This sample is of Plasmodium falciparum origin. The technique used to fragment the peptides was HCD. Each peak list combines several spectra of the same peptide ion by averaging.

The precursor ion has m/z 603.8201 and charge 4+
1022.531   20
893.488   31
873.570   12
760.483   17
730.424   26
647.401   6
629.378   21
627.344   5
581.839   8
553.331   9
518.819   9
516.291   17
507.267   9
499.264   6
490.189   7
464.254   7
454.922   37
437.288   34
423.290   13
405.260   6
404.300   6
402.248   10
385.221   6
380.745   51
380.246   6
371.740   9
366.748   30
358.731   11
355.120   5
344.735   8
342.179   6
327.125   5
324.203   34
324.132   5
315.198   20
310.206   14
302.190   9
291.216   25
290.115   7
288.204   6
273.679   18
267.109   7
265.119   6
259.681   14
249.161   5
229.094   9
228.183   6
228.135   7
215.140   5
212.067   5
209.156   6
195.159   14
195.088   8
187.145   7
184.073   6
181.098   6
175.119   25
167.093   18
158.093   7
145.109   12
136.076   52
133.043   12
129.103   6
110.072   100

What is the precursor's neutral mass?
2411.251 Da [(m/z − 1.00728) × 4].

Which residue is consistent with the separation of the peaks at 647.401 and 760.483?
The difference is 113.082, which corresponds to leucine or isoleucine (L/I), residue mass 113.084.

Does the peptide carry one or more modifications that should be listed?
Yes, the peptide is modified: an iTRAQ 4-plex tag on the N-terminus, an iTRAQ 4-plex tag on K1 and carbamidomethylation on C7.

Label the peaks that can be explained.
175.119 y1 | 288.204 y2 | 402.248 y3 | 516.291 y4 | 629.378 y5 | 730.424 y6 | 893.488 y7 | 1022.531 y8 | 209.156 b1(2+) | 273.679 b2(2+) | 647.401 b3 | 324.203 b3(2+) | 760.483 b4 | 380.745 b4(2+) | 873.570 b5 | 437.288 b5(2+) | 518.819 b6(2+) | 627.344 b8(2+) | 464.254 b9(3+) | 507.267 b10(3+) | 158.093 y1-NH3 | 385.221 y3-NH3 | 499.264 y4-NH3 | 371.740 b4-H2O(2+) | 167.093 GH-CO internal | 187.145 TL-CO internal | 195.088 GH internal | 215.140 TL internal | 228.135 LN internal | 229.094 NN internal | 265.119 YT internal | 267.109 HE internal | 324.132 GHE internal | 342.179 LNN internal | 355.120 C[Carbamidomethyl]GH internal | 110.072 H immonium | 133.043 C(cam) immonium | 136.076 Y immonium | 145.109 tag ion

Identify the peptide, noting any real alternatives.
[iTRAQ4plex]-K[iTRAQ4plex]ETLIYC[Carbamidomethyl]GHEYTLNNLR
ID confidence: 0.99

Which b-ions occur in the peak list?
b1, b2, b3, b4, b5, b6, b8, b9 and b10.